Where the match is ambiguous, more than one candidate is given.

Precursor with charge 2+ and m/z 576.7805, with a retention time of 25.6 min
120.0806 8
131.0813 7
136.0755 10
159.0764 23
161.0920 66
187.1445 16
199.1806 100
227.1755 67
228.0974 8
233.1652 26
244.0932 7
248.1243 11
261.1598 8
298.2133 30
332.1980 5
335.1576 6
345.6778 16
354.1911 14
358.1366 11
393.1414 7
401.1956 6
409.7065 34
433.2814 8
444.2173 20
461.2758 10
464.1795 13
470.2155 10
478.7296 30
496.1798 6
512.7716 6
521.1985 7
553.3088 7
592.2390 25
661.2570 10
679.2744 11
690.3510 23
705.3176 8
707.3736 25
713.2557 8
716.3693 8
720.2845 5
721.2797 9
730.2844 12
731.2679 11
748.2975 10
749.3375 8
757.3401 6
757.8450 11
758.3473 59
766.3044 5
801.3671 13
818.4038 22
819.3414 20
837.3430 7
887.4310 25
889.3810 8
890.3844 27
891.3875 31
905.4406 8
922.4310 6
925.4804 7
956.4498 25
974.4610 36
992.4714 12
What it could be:
* LIAYNDQSSAA: 99%
Modifications: none
Molecular formula: C49H77N13O19
Theoretical neutral mass: 1151.5459 Da
Precursor error: +0.5 ppm
Share of listed intensity explained: 47%
Cleavages seen: 7 of 10
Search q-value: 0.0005
Protein match: Leucine-specific-binding protein (livK, A0A0D8FQH3)
Residues: 92-102
Cleavage: one end was not made by the enzyme
Fragment matches:
199.1806: a2
227.1755: b2
161.0920: y2
974.4610: b9-H2O
298.2133: b3
887.4310: b8-H2O
690.3510: b6
159.0764: int SA
818.4038: b7
464.1795: int AYND
992.4714: b9
358.1366: int NDQ
248.1243: y3
136.0755: imm(Y)
461.2758: b4
905.4406: b8
433.2814: a4
393.1414: int YND
837.3430: y8-H2O
521.1985: int YNDQ
131.0813: int SA-CO
244.0932: int DQ
335.1576: y4

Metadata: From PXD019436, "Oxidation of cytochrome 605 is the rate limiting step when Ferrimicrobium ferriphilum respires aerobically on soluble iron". This sample is of Ferrimicrobium acidiphilum DSM 19497 origin. Digested with trypsin. MS/MS on Orbitrap Fusion, fragmentation by HCD.